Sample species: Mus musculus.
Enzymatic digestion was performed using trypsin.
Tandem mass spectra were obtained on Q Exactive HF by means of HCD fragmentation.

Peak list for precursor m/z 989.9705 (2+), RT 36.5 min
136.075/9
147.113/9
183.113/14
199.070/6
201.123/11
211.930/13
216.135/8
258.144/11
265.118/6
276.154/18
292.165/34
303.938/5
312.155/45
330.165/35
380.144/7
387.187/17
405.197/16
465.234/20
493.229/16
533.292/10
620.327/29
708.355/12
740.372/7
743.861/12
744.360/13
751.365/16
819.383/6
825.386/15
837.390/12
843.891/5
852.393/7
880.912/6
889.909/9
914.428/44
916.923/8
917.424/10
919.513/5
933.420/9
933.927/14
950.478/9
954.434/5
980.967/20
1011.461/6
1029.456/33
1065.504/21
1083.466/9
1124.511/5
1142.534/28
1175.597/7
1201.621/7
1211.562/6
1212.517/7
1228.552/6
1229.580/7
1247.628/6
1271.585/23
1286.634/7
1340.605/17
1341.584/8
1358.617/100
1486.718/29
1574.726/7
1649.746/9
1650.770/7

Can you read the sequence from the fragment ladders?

Precursor neutral mass is 1977.926 Da (m/z 989.9705, charge state 2+).

The y-ion series, read from the C-terminus, with a start of 19.018 (water plus a proton):
y1 147.113: +128.095 = K
y2 276.154: +129.041 = E
y3 405.197: +129.043 = E
y4 533.292: +128.095 = K
y5 620.327: +87.035 = S
y6 751.365: +131.038 = M
y7 914.428: +163.063 = Y
y8 1029.456: +115.028 = D
y9 1142.534: +113.078 = L/I
y10 1271.585: +129.051 = E
y11 1358.617: +87.032 = S
y12 1486.718: +128.101 = K
From the last y ion to the intact peptide (MH+): 492.22 = an unread stretch

Beginning at a proton (1.007), read the b ions from the N-terminus:
b2 201.123: +200.116 = possibly L/I + S, or T + V (order not shown)
b3 330.165: +129.042 = E
b4 493.229: +163.064 = Y
b6 708.355: +215.126 = possibly K + S (order not shown)
b7 837.390: +129.035 = E
b8 950.478: +113.088 = L/I
b9 1065.504: +115.026 = D
b10 1228.552: +163.048 = Y
b? 1574.726: +346.174 = an unread stretch
Remaining mass between the last b ion and MH+ - H2O: 386.20 = an unread stretch

These steps get as far as [gap 200.116]EYKSELDYMSKEEK, leaving the gaps open. Leu and Ile weigh the same, so both are written L.

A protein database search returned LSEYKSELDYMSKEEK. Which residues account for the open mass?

200.116 = LS (calculated 200.116)
Calculated mass 1977.924 Da; observed 1977.926 Da.

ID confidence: 99%
Fragment assignments:
136.075 → Y immonium
147.113 → y1
183.113 → b2-H2O
201.123 → b2
216.135 → internal KS
258.144 → y2-H2O
276.154 → y2
292.165 → internal YK
312.155 → b3-H2O
330.165 → b3
380.144 → internal SEY
387.187 → y3-H2O
405.197 → y3
465.234 → a4
493.229 → b4
533.292 → y4
620.327 → y5
708.355 → b6
743.861 → y12++
744.360 → y12++ iso1
751.365 → y6
819.383 → b7-H2O
825.386 → y13++
837.390 → b7
843.891 → b14-NH3++
852.393 → b14++
880.912 → y14-H2O++
889.909 → y14++
914.428 → y7
916.923 → b15++
917.424 → b15++ iso1
933.420 → y15++
933.927 → y15++ iso1
950.478 → b8
980.967 → precursor-H2O++
1029.456 → y8
1065.504 → b9
1124.511 → y9-H2O
1142.534 → y9
1211.562 → b10-NH3
1228.552 → b10
1271.585 → y10
1340.605 → y11-H2O
1341.584 → b11-H2O
1358.617 → y11
1486.718 → y12
1574.726 → b13
1649.746 → y13